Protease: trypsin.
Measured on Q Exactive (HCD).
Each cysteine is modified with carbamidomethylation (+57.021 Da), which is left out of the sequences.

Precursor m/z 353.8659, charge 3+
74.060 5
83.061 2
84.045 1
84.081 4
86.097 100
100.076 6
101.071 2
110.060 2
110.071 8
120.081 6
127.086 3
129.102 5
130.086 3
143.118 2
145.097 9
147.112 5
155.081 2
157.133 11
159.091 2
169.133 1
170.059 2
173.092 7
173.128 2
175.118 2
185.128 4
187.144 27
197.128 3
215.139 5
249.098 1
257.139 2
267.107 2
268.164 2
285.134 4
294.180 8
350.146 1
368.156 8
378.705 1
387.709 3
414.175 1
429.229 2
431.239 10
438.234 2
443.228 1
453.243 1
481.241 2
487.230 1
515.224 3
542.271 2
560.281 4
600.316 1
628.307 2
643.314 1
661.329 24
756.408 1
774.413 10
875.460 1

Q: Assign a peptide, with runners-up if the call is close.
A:
1. IATLTEHFK (0.99)

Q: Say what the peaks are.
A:
y1++	74.06
imm(E-H2O)	84.05
imm(K-NH3)	84.08
imm(L/I)	86.10
imm(H)	110.07
imm(F)	120.08
y1-H2O+	129.10
y1-NH3+	130.09
AT-CO internal	145.10
y1+	147.11
AT-H2O internal	155.08
a2+	157.13
AT internal	173.09
b2+	185.13
TL-CO internal	187.14
TL-H2O internal	197.13
TL internal	215.14
EH-H2O internal	249.10
HF-CO internal	257.14
EH internal	267.11
b3-H2O+	268.16
HF internal	285.13
y2+	294.18
TEH-H2O internal	350.15
TEH internal	368.16
y6-H2O++	378.71
y6++	387.71
EHF internal	414.18
y7-H2O++	429.23
y3+	431.24
y7++	438.23
LTEH internal	481.24
TEHF internal	515.22
y4-H2O+	542.27
y4+	560.28
y5-H2O+	643.31
y5+	661.33
y6-H2O+	756.41
y6+	774.41
y7+	875.46